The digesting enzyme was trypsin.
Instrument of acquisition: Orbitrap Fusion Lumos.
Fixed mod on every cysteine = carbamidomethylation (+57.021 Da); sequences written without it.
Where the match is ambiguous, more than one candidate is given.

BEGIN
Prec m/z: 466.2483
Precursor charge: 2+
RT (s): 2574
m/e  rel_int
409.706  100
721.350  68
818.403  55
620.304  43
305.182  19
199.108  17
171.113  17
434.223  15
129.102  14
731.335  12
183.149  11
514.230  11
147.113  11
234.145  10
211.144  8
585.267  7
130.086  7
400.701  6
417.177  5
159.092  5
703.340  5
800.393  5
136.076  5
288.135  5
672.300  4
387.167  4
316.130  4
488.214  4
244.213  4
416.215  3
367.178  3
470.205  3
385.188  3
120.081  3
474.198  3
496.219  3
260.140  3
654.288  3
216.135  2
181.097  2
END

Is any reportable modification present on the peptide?
Negative.

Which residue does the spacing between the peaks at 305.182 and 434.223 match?
Gap: 129.041 | Match: glutamate (E) | Residue mass: 129.043

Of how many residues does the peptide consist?
Peptide length = 8 residues.

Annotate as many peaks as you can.
y(1)-H2O: 129.102
y(1)-NH3: 130.086
y(1): 147.113
W immonium: 159.092
PT-CO internal: 171.113
PT-H2O internal: 181.097
a(2): 183.149
PT internal: 199.108
b(2): 211.144
y(2)-H2O: 216.135
y(2): 234.145
TW-CO internal: 260.140
TW internal: 288.135
y(3): 305.182
WE internal: 316.130
PTW-H2O internal: 367.178
PTW internal: 385.188
WEA internal: 387.167
y(7)-H2O 2+: 400.701
y(7) 2+: 409.706
y(4)-H2O: 416.215
TWE internal: 417.177
y(4): 434.223
WEAS internal: 474.198
TWEA internal: 488.214
PTWE internal: 514.230
PTWEA internal: 585.267
y(5): 620.304
PTWEAS internal: 672.300
y(6)-H2O: 703.340
y(6): 721.350
y(7)-H2O: 800.393
y(7): 818.403

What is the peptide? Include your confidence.
IPTWEASK
How sure: very high, 99%